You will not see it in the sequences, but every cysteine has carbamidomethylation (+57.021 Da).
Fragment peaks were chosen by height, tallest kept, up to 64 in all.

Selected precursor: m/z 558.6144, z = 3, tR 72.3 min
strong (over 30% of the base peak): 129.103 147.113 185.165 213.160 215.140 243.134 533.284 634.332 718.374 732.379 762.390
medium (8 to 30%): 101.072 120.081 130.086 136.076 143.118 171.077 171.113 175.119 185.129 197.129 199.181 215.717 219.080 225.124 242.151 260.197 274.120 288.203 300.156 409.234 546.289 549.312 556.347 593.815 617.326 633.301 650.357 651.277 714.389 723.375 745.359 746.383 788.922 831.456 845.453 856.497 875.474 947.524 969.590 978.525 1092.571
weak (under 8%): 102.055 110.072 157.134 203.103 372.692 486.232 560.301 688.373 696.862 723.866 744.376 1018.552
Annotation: 147.113 [y1], 260.197 [y2], 593.815 [y9++], 650.357 [y10++], 714.389 [y11++], 651.277 [b10++], 129.103 [y1-H2O], 130.086 [y1-NH3], 219.080 [a2], 101.072 [Imm-Q], 102.055 [Imm-E], 110.072 [Imm-H], 120.081 [Imm-F]
Shortlist:
  DMQLHREDFEIIK: very high, 99%
Chemical formula: C73H116N20O23S; Precursor error: -1.7 ppm; Source protein: Serine/threonine-protein kinase MRCK beta (Cdc42bpb, Q7TT50); Measured neutral mass: 1672.821 Da; Order taken from the database: D1-M2, H5-E10
Probable co-eluting peptide: VLAGDKNFITAEELR (3+, m/z 559.31): 175.119 [y1], 213.160 [b2], 288.203 [y2], 546.289 [y4], 617.326 [y5], 718.374 [y6], 831.456 [y7], 845.453 [b8], 978.525 [y8], 1092.571 [y9]

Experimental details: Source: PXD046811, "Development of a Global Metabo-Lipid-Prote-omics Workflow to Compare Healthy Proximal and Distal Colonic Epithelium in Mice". Sample species: Mus musculus. Experimental condition: genotype: wild type; health: healthy. The proteins were cleaved with trypsin. Acquisition: HCD on Q Exactive HF-X.